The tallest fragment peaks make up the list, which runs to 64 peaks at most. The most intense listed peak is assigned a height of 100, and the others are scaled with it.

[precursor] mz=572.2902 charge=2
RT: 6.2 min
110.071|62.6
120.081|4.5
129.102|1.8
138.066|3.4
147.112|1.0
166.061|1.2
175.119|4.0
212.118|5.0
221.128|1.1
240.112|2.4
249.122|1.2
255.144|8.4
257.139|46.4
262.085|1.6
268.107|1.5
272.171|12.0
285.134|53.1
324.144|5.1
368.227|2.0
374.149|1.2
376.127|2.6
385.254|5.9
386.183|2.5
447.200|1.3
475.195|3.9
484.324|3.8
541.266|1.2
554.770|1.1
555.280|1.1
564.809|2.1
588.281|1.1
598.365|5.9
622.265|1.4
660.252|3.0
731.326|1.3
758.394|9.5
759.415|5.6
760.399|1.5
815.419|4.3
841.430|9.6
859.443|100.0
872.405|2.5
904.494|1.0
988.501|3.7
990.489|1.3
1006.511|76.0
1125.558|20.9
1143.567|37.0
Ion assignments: y1 (175.12), y2 (272.17), y3 (385.25), y4 (484.32), y5 (598.37), y6 (758.39), y7 (859.44), y8 (1006.51), b2 (285.13), b3 (386.18), b5 (660.25), b7 (872.41), y2-NH3 (255.14), y3-NH3 (368.23), y7-H2O (841.43), y8-H2O (988.50), a2 (257.14), p (1143.57), internal FT-CO (221.13), internal FT (249.12), internal TC[+57.0215] (262.09), internal C[+57.0215]NV (374.15), internal TC[+57.0215]N (376.13), internal TC[+57.0215]NV (475.20), imm H (110.07), imm F (120.08)
Potential peptides:
1. HFTC[+57.0215]NVLPR [99%]
Molecular formula: C50H78N16O13S; Theoretical neutral mass: 1142.5655 Da; Precursor error: +0.3 ppm; Intensity explained: 87%; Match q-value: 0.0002; Measured neutral mass: 1142.566 Da

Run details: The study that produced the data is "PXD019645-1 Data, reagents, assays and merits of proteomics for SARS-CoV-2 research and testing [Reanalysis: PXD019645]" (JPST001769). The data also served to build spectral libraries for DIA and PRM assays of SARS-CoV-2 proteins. The enzyme used for digestion was trypsin. Analysis was carried out on Orbitrap Fusion Lumos.